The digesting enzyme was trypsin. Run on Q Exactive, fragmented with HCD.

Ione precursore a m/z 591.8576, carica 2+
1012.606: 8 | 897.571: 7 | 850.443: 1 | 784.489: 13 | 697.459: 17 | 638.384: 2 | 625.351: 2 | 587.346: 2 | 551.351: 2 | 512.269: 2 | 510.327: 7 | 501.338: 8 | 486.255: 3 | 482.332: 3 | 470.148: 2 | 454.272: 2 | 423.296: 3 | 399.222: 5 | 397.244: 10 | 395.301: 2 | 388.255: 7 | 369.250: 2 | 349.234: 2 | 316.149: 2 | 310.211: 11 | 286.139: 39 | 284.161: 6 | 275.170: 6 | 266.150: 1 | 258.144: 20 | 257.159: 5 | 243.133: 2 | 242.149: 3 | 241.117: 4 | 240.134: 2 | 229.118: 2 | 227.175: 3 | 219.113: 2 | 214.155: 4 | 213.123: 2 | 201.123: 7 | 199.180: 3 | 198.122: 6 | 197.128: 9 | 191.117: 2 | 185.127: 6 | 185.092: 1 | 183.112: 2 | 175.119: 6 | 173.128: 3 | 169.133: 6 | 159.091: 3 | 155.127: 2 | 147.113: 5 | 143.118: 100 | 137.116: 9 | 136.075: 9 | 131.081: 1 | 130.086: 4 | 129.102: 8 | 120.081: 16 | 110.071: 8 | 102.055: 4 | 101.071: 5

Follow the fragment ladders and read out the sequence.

The precursor's neutral mass is 1181.701 Da, given m/z 591.8576 and charge 2+.

y ions read from the C-terminal end; the starting point is water plus a proton (19.018):
y1 147.113: +128.095 = K
y2 275.170: +128.057 = Q
y3 388.255: +113.085 = L/I
y4 501.338: +113.083 = L/I
y6 697.459: +196.121 = a gap (could be P + V, in either order)
y7 784.489: +87.030 = S
y8 897.571: +113.082 = L/I
y9 1012.606: +115.035 = D
Subtracting the last y ion from MH+: 170.10 = L/I with the terminal +57.02

b ladder, starting at 1.007 for a proton, read from the N-terminus:
b2 286.139: +285.132 = a gap (could be E + R, or V + W, in either order)
b3 399.222: +113.083 = L/I
b4 486.255: +87.033 = S

Together the steps give (+57.02)-LDLS[196.121 Da]LLQK, with each open stretch written as its mass. L = Leu or Ile.

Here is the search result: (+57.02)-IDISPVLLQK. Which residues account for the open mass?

PV weighs 196.121, for the gap of 196.121.
Total: 1181.702 Da calculated, 1181.701 Da from the precursor.

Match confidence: highly likely
Other possibilities: ID(+57.02)ISPVLLQK: less likely
What each peak is, assuming the first: a_1 at 143.118; b_2 at 286.139; a_2 at 258.144; y_6 at 697.459; y_7 at 784.489; int(PVL) at 310.211; int(ISPV) at 397.244; int(PV) at 197.128; y_4 at 501.338; y_1-H2O at 129.102; y_9 at 1012.606; int(IS) at 201.123; y_3 at 388.255; y_8 at 897.571; int(PV-CO) at 169.133; y_2 at 275.170; int(SPV) at 284.161; y_1 at 147.113; b_3 at 399.222; y_2-H2O at 257.159; Imm-Q at 101.071; int(LQ-CO) at 214.155; y_1-NH3 at 130.086; int(LQ) at 242.149; int(PVLL) at 423.296; int(LL-CO) at 199.180; b_4 at 486.255; int(IS-CO) at 173.128; int(LL) at 227.175; int(PVLLQ) at 551.351; int(IS-H2O) at 183.112; int(DI) at 229.118; y_6²⁺ at 349.234; int(DIS) at 316.149; int(SPV-H2O) at 266.150; int(SP) at 185.092